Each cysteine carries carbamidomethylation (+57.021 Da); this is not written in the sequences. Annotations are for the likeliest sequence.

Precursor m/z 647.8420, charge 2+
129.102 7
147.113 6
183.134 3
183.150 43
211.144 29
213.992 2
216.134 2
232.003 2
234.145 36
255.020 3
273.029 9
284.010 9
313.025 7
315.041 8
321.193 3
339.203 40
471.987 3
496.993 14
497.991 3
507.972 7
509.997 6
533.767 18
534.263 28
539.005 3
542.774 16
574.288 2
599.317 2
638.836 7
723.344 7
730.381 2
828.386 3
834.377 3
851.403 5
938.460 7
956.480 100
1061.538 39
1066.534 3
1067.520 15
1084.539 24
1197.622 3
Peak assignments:
129.102,y1-H2O
147.113,y1
183.150,a2
211.144,b2
216.134,y2-H2O
234.145,y2
321.193,b3-H2O
339.203,b3
533.767,y10-H2O++
534.263,y10-NH3++
542.774,y10++
574.288,y6
599.317,y11++
638.836,precursor-H2O++
730.381,y7
956.480,y9
1061.538,b10
1066.534,y10-H2O
1067.520,y10-NH3
1084.539,y10
1197.622,y11
Candidate: PIQPERPAGDSK
Estimated probability: 99%
Modified residues: none
Chemical formula: C55H91N17O19
Theoretical neutral mass: 1293.6677 Da
Error: +1.3 ppm
Bonds covered: 7 of 11
Measured neutral mass: 1293.669 Da
Order taken from the database: P4-E5, P7-D10

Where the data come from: Organism of origin: Homo sapiens. Digestion of the proteins employed trypsin. Fragmentation = HCD.